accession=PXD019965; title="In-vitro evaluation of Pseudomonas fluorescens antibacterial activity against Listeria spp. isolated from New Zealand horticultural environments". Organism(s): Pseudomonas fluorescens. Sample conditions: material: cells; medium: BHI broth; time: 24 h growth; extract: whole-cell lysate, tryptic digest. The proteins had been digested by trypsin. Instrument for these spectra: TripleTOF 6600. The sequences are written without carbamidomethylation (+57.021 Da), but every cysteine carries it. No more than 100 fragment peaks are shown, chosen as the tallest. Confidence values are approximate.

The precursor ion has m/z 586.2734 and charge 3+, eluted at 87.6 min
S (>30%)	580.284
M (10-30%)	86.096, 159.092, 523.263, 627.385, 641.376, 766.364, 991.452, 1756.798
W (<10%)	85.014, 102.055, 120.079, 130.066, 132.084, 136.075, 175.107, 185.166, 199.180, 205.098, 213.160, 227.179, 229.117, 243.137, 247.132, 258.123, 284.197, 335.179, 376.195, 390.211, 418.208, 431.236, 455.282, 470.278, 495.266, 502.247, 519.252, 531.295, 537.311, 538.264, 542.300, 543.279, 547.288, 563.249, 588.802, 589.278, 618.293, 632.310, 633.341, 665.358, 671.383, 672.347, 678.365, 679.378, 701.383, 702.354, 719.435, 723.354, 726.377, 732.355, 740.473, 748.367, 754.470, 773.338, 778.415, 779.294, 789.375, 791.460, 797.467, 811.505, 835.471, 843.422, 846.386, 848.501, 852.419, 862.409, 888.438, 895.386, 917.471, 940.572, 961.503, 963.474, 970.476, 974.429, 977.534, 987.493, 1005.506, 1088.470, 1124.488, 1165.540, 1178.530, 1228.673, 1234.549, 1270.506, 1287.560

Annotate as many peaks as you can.
- y3, 376.195
- y4, 523.263
- y5, 580.284
- y6, 766.364
- b2, 213.160
- b3, 284.197
- b4, 470.278
- b5, 633.341
- b6, 748.367
- b7, 862.409
- b8, 991.452
- b10, 1234.549
- y10-NH3, 1270.506
- b8-NH3, 974.429
- a2, 185.166
- precursor, 1756.798
- AW internal, 258.123
- imm. L/I, 86.096
- imm. E, 102.055
- imm. F, 120.079
- imm. Y, 136.075
- imm. W, 159.092

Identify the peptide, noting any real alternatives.
1. VLAWYDNEWGFSNR: 99%
Likely co-fragmented peptide: FGNVLGSSGSVIPLFHK, charge 3, m/z 586.99; its peaks: b2 205.098, b4 418.208, b5 531.295, y5 641.376, b11 1005.506, y12 1228.673